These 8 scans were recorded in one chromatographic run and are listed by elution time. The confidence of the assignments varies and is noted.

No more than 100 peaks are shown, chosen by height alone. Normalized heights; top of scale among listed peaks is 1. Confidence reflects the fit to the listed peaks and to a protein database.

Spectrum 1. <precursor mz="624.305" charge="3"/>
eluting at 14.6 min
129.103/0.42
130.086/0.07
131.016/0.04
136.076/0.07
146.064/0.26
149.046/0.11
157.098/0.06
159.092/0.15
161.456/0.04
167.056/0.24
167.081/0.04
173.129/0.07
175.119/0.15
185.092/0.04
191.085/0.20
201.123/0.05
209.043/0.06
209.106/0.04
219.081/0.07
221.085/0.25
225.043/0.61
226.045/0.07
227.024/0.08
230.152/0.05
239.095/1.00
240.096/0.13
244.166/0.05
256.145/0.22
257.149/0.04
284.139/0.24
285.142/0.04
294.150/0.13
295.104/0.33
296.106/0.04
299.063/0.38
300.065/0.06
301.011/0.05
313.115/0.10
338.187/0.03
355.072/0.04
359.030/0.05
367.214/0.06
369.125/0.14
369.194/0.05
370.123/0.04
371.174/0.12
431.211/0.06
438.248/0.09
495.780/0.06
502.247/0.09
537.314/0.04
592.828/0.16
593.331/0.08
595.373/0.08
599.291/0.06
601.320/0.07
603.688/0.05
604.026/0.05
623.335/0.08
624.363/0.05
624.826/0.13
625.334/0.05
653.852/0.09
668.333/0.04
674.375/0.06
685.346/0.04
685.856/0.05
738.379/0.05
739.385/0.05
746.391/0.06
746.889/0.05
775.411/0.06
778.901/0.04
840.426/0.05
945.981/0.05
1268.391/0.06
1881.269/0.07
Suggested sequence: MSPWSLDSKTHVAHM(+15.99)K
Reliability: good, 90%
PTMs: oxidation on M15 | Molecular formula: C81H127N23O24S2 | Intensity explained: 19% | From protein: Isocitrate dehydrogenase [NADP] (idh, A0A0K2G8E9) | Residues whose order the peaks leave open: M1-S2, P3-W4, S5-T10, M15-K16
Fragment assignments: 129.103 y1-H2O | 130.086 y1-NH3 | 159.092 imm. W | 191.085 a2 | 219.081 b2 | 230.152 y2-CH4SO | 294.150 y2 | 367.214 y3-CH4SO | 431.211 y3 | 438.248 y4-CH4SO | 502.247 y4 | 601.320 y5 | 674.375 y6-CH4SO | 685.346 y12 2+ | 738.379 y6 | 739.385 y6 isotope

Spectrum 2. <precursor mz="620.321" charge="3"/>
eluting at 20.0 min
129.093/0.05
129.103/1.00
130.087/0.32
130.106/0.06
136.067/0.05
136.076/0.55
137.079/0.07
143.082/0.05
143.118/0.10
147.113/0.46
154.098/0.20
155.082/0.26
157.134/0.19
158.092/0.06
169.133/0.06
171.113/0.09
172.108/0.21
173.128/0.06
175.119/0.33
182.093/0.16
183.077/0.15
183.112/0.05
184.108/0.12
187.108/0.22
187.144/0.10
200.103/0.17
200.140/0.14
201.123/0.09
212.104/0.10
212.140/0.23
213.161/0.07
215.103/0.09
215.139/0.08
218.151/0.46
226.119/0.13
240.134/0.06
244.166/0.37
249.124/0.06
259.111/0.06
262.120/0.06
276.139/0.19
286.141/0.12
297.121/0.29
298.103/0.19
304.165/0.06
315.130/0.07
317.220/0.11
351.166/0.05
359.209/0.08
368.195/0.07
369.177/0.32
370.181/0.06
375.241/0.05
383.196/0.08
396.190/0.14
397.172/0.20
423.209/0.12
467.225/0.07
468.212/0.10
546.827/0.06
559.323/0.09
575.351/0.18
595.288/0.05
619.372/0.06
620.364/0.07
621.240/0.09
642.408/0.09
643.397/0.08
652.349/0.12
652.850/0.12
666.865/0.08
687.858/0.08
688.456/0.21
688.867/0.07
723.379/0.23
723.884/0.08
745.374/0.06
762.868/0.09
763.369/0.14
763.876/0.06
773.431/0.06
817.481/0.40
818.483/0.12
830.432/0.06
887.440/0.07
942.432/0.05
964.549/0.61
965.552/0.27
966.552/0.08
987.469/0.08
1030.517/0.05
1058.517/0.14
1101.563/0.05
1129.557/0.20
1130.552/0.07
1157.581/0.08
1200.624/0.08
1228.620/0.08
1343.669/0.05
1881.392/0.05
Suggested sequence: QADVAAGMATRLDGGQVAK
Reliability: firm, 99%
PTMs: none | Molecular formula: C76H131N25O27S | Intensity explained: 39% | From protein: Lipoprotein (NITMOv2_1444, A0A0K2GA76) | Residues whose order the peaks leave open: Q1-A2, G7-D13, G14-Q16
Fragment assignments: 129.103 y1-H2O | 130.087 y1-NH3 | 130.106 y1-H2O isotope | 147.113 y1 | 172.108 a2 | 182.093 b2-H2O | 183.077 b2-NH3 | 200.103 b2 | 200.140 y2-H2O | 201.123 y2-NH3 | 218.151 y2 | 286.141 internal ADV | 297.121 b3-H2O | 298.103 b3-NH3 | 315.130 b3 | 317.220 y3 | 396.190 b4-H2O | 397.172 b4-NH3 | 467.225 b5-H2O | 468.212 b5-NH3 | 559.323 y6 | 595.288 b7-H2O | 652.349 y13 2+ | 652.850 y13 2+ isotope | 687.858 y14 2+ | 723.379 y15 2+ | 723.884 y15 2+ isotope | 762.868 b16-H2O 2+ | 763.369 b16-H2O 2+ isotope | 763.876 b16-H2O 2+ 2nd isotope | 830.432 y17 2+
Further peaks fit a co-eluting peptide: M(+15.99)KFELTVTVR (2+, m/z 620.34): 175.119 y1 | 276.139 b2 | 423.209 b3 | 575.351 y5 | 817.481 y7 | 964.549 y8

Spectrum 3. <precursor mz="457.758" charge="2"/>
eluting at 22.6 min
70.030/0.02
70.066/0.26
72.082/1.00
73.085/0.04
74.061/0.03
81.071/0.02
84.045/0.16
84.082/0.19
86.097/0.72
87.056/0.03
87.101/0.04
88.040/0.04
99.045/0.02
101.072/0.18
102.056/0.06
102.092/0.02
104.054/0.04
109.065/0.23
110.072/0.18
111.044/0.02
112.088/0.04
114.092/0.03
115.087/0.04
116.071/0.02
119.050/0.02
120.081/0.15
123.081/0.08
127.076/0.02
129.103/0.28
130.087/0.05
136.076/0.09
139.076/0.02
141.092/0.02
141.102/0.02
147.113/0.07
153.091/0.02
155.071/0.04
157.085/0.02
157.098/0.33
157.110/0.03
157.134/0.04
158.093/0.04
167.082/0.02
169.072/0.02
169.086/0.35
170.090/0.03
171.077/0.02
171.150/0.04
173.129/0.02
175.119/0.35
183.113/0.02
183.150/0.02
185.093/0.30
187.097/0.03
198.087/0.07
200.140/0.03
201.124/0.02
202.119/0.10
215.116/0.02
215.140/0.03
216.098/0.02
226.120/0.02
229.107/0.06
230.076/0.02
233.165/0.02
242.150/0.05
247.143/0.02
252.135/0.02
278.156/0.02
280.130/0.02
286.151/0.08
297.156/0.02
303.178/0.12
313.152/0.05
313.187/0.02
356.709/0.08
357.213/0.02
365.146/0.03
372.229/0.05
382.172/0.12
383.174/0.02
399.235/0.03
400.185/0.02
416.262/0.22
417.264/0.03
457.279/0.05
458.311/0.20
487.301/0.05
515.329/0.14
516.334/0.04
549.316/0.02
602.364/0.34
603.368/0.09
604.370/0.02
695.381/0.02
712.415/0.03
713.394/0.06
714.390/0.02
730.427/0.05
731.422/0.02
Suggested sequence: no reliable match

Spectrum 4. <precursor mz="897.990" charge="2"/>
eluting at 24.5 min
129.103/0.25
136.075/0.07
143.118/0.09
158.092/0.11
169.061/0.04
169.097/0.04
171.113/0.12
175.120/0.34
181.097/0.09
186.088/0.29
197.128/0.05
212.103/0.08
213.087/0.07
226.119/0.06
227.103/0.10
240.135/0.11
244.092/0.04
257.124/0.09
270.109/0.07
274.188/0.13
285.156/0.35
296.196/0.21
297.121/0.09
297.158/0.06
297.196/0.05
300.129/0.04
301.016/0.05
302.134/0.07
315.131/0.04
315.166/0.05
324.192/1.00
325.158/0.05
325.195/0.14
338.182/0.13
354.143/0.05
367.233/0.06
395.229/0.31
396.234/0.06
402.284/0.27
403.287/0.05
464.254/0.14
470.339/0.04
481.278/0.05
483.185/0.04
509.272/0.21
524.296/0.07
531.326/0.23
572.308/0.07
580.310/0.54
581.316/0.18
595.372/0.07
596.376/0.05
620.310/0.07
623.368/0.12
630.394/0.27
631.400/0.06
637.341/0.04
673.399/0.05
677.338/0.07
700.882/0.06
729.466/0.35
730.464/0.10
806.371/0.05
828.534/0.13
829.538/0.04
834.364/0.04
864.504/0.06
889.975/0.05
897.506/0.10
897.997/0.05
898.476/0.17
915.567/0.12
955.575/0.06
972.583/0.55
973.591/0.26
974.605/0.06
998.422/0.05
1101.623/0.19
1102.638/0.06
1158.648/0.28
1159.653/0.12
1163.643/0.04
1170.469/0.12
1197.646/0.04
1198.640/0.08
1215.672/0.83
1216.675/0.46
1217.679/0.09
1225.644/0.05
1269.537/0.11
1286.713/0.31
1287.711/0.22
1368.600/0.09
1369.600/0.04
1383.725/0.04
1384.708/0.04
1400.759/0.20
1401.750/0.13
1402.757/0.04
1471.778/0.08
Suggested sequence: (-17.03)-QIVANAGGEGSVVVEKVR
Reliability: firm, 99%
PTMs: cyclisation to pyroglutamate on the N-terminus | Molecular formula: C77H131N23O26 | Intensity explained: 75% | From protein: Chaperonin GroEL (groEL, A0A0K2G9S5) | Residues whose order the peaks leave open: Q1-V3
Fragment assignments: 143.118 internal VA-CO | 158.092 y1-NH3 | 171.113 internal VA | 175.120 y1 | 186.088 internal AN | 197.128 a2 | 244.092 internal GGE | 257.124 internal ANA | 274.188 y2 | 285.156 internal VAN | 296.196 a3 | 297.196 a3 isotope | 300.129 internal NAGG | 315.131 internal AGGE | 324.192 b3 | 325.195 b3 isotope | 367.233 a4 | 395.229 b4 | 396.234 b4 isotope | 402.284 y3 | 403.287 y3 isotope | 481.278 a5 | 509.272 b5 | 531.326 y4 | 580.310 b6 | 581.316 b6 isotope | 620.310 b7-NH3 | 630.394 y5 | 631.400 y5 isotope | 637.341 b7 | 700.882 y14 2+ | 729.466 y6 | 730.464 y6 isotope | 806.371 b9-NH3 | 828.534 y7 | 829.538 y7 isotope | 915.567 y8 | 972.583 y9 | 973.591 y9 isotope | 1101.623 y10 | 1158.648 y11 | 1159.653 y11 isotope | 1197.646 y12-H2O | 1198.640 y12-NH3 | 1215.672 y12 | 1216.675 y12 isotope | 1217.679 y12 2nd isotope | 1286.713 y13 | 1287.711 y13 isotope | 1383.725 y14-NH3 | 1400.759 y14 | 1401.750 y14 isotope | 1402.757 y14 2nd isotope | 1471.778 y15

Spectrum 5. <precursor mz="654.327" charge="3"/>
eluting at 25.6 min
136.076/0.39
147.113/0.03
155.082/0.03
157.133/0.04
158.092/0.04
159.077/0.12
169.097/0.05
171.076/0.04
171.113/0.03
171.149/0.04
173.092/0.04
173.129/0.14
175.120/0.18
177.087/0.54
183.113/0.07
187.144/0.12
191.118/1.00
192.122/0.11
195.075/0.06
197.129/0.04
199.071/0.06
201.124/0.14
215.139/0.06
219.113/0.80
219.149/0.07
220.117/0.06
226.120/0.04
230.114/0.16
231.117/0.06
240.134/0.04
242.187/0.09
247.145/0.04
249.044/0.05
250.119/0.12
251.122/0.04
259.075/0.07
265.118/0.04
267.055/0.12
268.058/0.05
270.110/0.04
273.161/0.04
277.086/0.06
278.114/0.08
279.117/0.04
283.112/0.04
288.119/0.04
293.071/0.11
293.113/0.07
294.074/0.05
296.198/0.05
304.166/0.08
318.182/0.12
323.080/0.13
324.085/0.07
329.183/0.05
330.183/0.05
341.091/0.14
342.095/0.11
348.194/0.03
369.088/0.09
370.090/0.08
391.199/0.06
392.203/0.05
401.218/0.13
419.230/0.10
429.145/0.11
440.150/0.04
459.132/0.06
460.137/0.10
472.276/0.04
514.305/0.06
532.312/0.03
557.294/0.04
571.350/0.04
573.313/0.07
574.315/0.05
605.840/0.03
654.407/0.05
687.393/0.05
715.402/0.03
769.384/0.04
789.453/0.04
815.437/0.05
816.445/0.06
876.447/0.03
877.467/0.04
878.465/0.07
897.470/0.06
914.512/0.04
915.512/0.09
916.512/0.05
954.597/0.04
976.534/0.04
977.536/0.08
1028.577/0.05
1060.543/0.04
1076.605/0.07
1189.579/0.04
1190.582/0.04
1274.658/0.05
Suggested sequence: AFVTLKEGEKLEM(+15.99)YESA
Reliability: good, 90%
PTMs: oxidation on M13 | Molecular formula: C87H137N19O30S | Intensity explained: 53% | From protein: Large ribosomal subunit protein uL23 (rplW, A0A0K2G9I7) | Residues whose order the peaks leave open: A1-F2, K6-E7, G8-E15, S16-A17
Fragment assignments: 136.076 imm. Y | 159.077 y2-H2O | 173.129 internal VT-CO | 177.087 y2 | 183.113 internal VT-H2O | 187.144 internal TL-CO | 191.118 a2 | 192.122 a2 isotope | 197.129 internal TL-H2O | 201.124 internal VT | 215.139 internal TL | 219.113 b2 | 219.149 internal FV-CO | 220.117 b2 isotope | 242.187 internal LK | 247.145 internal FV | 259.075 internal EM(+15.99)-H2O | 265.118 internal YE-CO | 277.086 internal EM(+15.99) | 288.119 y3-H2O | 293.113 internal YE | 318.182 b3 | 330.183 internal FVT-H2O | 348.194 internal FVT | 401.218 b4-H2O | 419.230 b4 | 440.150 internal EM(+15.99)Y | 472.276 internal TLKE | 514.305 b5-H2O | 532.312 b5 | 789.453 b7
Further peaks fit a co-eluting peptide: NYLVELGVGANR (2+, m/z 652.85): 175.120 y1 | 278.114 b2 | 391.199 b3 | 573.313 y6 | 815.437 y8 | 914.512 y9

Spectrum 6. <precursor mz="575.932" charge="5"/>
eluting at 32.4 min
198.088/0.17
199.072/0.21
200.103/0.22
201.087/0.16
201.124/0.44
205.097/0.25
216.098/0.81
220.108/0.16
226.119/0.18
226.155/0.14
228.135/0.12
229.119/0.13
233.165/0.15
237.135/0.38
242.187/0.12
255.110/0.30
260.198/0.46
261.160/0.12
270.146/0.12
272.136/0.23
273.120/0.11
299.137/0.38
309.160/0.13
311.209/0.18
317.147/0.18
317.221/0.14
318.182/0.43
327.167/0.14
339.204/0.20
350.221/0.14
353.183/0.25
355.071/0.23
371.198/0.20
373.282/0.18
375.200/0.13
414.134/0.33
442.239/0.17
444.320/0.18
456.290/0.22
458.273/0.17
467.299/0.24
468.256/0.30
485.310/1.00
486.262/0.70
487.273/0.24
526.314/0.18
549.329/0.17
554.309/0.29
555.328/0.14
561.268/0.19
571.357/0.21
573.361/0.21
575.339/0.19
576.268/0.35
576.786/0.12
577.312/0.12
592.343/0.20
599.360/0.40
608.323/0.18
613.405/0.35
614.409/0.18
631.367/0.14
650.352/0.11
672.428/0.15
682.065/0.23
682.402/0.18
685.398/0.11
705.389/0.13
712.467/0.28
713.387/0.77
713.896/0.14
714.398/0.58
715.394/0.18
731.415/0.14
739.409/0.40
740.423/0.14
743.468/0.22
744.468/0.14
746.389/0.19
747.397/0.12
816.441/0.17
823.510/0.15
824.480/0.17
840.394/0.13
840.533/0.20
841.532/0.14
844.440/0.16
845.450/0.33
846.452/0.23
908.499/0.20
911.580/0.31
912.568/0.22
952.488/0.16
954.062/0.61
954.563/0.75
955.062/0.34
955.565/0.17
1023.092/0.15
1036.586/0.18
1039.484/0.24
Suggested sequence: TNTVGFIVHPEANRVQIKQAVEALLK
Reliability: good, 90%
PTMs: none | Molecular formula: C129H215N37O37 | Intensity explained: 26% | From protein: Large ribosomal subunit protein uL23 (rplW, A0A0K2G9I7) | Residues whose order the peaks leave open: T1-N2, V4-V8, P10-Q19, L25-K26
Fragment assignments: 198.088 b2-H2O | 199.072 b2-NH3 | 216.098 b2 | 242.187 y2-H2O | 260.198 y2 | 299.137 b3-H2O | 317.147 b3 | 318.182 internal GFI | 350.221 internal IVH | 373.282 y3 | 444.320 y4 | 573.361 y5 | 672.428 y6 | 682.065 y18 3+ | 682.402 y18 3+ isotope | 743.468 y7 | 744.468 y7 isotope | 952.488 b9-NH3 | 954.062 y17 2+ | 954.563 y17 2+ isotope | 955.062 y17 2+ 2nd isotope | 955.565 y17 2+ 3rd isotope
Further peaks fit a co-eluting peptide: DRLTINMVDRVLFDSGQAQVKPAGLK (5+, m/z 575.12): 272.136 b2 | 317.221 y3 | 485.310 y5 | 613.405 y6 | 840.533 y8 | 844.440 b7

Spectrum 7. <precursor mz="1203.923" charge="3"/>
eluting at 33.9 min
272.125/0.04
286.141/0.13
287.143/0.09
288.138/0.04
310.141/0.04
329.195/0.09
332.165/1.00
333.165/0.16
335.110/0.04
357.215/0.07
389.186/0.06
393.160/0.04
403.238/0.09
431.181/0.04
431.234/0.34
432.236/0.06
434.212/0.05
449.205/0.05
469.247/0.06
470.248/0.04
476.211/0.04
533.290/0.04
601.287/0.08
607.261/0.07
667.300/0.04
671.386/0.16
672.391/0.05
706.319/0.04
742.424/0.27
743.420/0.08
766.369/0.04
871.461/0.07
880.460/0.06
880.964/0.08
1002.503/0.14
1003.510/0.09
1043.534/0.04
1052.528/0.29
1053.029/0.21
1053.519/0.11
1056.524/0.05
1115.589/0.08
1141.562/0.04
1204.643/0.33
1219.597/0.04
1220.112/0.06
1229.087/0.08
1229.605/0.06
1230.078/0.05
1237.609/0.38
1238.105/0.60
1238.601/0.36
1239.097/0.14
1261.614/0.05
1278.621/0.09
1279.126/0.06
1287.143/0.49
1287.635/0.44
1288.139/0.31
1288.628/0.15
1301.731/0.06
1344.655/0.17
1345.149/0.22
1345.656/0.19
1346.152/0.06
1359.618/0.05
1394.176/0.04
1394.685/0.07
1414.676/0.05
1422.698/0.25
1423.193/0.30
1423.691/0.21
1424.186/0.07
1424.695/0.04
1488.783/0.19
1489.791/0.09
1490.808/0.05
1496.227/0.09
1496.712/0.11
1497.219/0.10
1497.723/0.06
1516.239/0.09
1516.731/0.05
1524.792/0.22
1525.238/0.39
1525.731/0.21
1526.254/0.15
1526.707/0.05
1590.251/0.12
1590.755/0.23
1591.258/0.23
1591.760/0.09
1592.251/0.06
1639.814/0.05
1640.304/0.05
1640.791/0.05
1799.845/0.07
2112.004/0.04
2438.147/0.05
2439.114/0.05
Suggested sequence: SMLVMGFGVDVPTGDTNERDSTGKIMEAPTQLGR
Reliability: firm, 99%
PTMs: none | Molecular formula: C151H249N43O53S3 | Intensity explained: 71% | From protein: Transporter (NITMOv2_1616, A0A0K2GAS0) | Residues whose order the peaks leave open: S1-L3, M5-G6, P12-D15, T16-E18, R19-D20, S21-K24, P29-R34
Fragment assignments: 272.125 internal GVD | 288.138 internal VMG | 332.165 b3 | 333.165 b3 isotope | 393.160 internal MGFG | 403.238 a4 | 431.234 b4 | 432.236 b4 isotope | 601.287 b6-H2O | 671.386 y6 | 672.391 y6 isotope | 742.424 y7 | 766.369 b7 | 871.461 y8 | 880.460 y16 2+ | 880.964 y16 2+ isotope | 1002.503 y9 | 1003.510 y9 isotope | 1043.534 y19-H2O 2+ | 1052.528 y19 2+ | 1053.029 y19 2+ isotope | 1115.589 y10 | 1229.087 y23-NH3 2+ | 1237.609 y23 2+ | 1238.105 y23 2+ isotope | 1238.601 y23 2+ 2nd isotope | 1239.097 y23 2+ 3rd isotope | 1278.621 y24-NH3 2+ | 1279.126 y24-NH3 2+ isotope | 1287.143 y24 2+ | 1287.635 y24 2+ isotope | 1288.139 y24 2+ 2nd isotope | 1344.655 y25 2+ | 1345.149 y25 2+ isotope | 1345.656 y25 2+ 2nd isotope | 1346.152 y25 2+ 3rd isotope | 1394.176 y26 2+ | 1394.685 y26 2+ isotope | 1422.698 y27 2+ | 1423.193 y27 2+ isotope | 1423.691 y27 2+ 2nd isotope | 1424.186 y27 2+ 3rd isotope | 1488.783 y14 | 1489.791 y14 isotope | 1490.808 y14 2nd isotope | 1496.227 y28 2+ | 1516.239 y29-NH3 2+ | 1516.731 y29-NH3 2+ isotope | 1590.251 y30 2+ | 1590.755 y30 2+ isotope | 1591.258 y30 2+ 2nd isotope | 1591.760 y30 2+ 3rd isotope | 1639.814 y31 2+ | 1640.304 y31 2+ isotope

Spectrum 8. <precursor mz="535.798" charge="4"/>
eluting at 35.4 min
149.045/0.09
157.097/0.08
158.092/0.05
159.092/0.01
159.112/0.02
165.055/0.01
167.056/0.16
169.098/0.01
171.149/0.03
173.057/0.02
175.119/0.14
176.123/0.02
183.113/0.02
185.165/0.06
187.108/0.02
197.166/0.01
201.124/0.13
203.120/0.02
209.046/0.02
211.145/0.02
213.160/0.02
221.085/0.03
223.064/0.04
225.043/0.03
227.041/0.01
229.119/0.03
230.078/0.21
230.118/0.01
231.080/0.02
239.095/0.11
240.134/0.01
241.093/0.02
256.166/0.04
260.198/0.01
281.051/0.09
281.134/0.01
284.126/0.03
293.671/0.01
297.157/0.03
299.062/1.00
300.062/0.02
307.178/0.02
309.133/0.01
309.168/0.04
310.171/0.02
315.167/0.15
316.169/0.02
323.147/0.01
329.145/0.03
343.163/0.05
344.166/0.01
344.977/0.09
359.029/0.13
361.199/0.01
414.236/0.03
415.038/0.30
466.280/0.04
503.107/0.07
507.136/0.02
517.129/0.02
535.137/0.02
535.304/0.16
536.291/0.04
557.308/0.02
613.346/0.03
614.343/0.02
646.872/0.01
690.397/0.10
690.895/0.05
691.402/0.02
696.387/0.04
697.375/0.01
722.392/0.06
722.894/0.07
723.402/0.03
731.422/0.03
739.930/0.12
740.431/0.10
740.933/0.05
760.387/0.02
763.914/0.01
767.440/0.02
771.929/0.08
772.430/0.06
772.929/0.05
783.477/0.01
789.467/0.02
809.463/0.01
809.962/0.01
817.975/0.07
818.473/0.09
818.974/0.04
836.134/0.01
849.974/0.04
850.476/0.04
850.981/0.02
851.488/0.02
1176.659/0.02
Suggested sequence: GGDIVGVVSVRDLLM(+15.99)FYKR
Reliability: firm, 99%
PTMs: oxidation on M15 | Molecular formula: C96H158N26O27S | Intensity explained: 36% | From protein: CBS domain-containing protein (NITMOv2_1735, A0A0K2GB32) | Residues whose order the peaks leave open: G1-D3, G6-V7, S9-L14, Y17-K18
Fragment assignments: 158.092 y1-NH3 | 175.119 y1 | 176.123 y1 isotope | 230.078 b3 | 231.080 b3 isotope | 307.178 y4 2+ | 315.167 a4 | 316.169 a4 isotope | 343.163 b4 | 344.166 b4 isotope | 466.280 y3 | 613.346 y4 | 690.397 y11-CH4SO 2+ | 690.895 y11-CH4SO 2+ isotope | 691.402 y11-CH4SO 2+ 2nd isotope | 696.387 y5-CH4SO | 722.392 y11 2+ | 722.894 y11 2+ isotope | 723.402 y11 2+ 2nd isotope | 739.930 y12-CH4SO 2+ | 740.431 y12-CH4SO 2+ isotope | 740.933 y12-CH4SO 2+ 2nd isotope | 760.387 y5 | 771.929 y12 2+ | 772.430 y12 2+ isotope | 772.929 y12 2+ 2nd isotope | 809.463 y6-CH4SO | 817.975 y14-CH4SO 2+ | 818.473 y14-CH4SO 2+ isotope | 818.974 y14-CH4SO 2+ 2nd isotope | 849.974 y14 2+ | 850.476 y14 2+ isotope | 850.981 y14 2+ 2nd isotope | 851.488 y14 2+ 3rd isotope

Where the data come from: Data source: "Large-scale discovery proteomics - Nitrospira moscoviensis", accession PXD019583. Sample organism: Nitrospira moscoviensis. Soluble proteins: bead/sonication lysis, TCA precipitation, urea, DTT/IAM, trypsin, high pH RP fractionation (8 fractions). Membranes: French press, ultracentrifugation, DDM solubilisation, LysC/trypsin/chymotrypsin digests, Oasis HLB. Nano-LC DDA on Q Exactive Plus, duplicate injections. Sample conditions: strain: M-1; genome: NZ_CP011801.1; material: cells; medium: NOB mineral salts medium with nitrite; setting: membrane bioreactor, steady state; extract: membrane protein fraction (DDM solubilised). The digesting enzyme was trypsin.